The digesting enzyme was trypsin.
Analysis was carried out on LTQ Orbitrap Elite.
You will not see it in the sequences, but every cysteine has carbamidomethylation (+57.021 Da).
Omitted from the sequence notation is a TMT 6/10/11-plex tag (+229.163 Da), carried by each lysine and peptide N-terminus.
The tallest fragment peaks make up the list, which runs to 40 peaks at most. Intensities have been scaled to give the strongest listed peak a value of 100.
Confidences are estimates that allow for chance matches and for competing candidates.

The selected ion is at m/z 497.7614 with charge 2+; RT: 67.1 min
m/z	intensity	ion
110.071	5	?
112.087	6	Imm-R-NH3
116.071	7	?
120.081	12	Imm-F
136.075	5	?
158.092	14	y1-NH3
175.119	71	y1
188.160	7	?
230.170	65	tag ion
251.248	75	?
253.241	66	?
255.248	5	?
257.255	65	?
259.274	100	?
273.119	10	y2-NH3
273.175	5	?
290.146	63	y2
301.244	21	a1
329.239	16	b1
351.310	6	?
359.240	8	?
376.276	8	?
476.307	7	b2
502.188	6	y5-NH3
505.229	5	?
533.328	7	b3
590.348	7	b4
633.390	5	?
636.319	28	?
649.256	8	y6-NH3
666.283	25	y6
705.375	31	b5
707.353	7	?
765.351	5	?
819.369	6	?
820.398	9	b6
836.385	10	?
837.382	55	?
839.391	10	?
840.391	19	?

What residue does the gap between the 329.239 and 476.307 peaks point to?
That is a gap of 147.068, so it matches phenylalanine (F) (residue mass 147.068).

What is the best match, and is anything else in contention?
VFGGDDR (almost certain)